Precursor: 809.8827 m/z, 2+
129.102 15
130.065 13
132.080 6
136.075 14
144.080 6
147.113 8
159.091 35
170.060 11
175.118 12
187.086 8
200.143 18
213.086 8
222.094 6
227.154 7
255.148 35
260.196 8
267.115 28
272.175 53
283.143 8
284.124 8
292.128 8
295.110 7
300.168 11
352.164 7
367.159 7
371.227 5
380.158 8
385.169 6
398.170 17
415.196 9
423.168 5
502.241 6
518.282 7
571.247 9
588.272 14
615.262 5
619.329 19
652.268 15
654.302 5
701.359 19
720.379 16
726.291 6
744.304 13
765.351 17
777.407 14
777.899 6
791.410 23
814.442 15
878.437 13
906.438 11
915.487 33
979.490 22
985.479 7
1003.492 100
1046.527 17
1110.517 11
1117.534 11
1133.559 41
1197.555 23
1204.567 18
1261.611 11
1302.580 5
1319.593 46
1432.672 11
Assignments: y1+ +K = 147.113, y2+ +L = 260.196, y4+ +EE = 518.282, y5+ +T = 619.329, y6+ +T = 720.379, y7+ +A = 791.410, y8+ +D = 906.438, y9+ +P = 1003.492, y10+ +N = 1117.534, y11+ +S = 1204.567, y12+ +D = 1319.593, y13+ +L = 1432.672, b2+ +WL = 300.168, b3+ +D = 415.196, y1-H2O+ = 129.102, y3-H2O+ = 371.227, y9-H2O+ = 985.479, y12-NH3+ = 1302.580, a2+ = 272.175, internal PD = 213.086, internal PDA = 284.124, internal PDAT = 385.169, internal PDATTE = 615.262, imm(W) = 159.091
Rank 1: WLDSNPDATTEELK
Certainty: 99%
PTMs: none; Mass error: -0.9 ppm; Intensity explained: 45%; Cleavages seen: 12 of 13; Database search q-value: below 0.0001; Protein match: HSPA5 (MEDL_40066, A0A8S3T5E1); Residues whose order the peaks leave open: none

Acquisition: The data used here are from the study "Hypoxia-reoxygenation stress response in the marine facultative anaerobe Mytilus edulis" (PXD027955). The sample originates from Mytilus edulis. Experimental condition: material: digestive gland mitochondria; extract: phosphoprotein enrichment; treatment: hypoxia-reoxygenation (10 min anoxia, 15 min reoxygenation). Protease for the digest: trypsin. The experiment used Q Exactive as its mass spectrometer.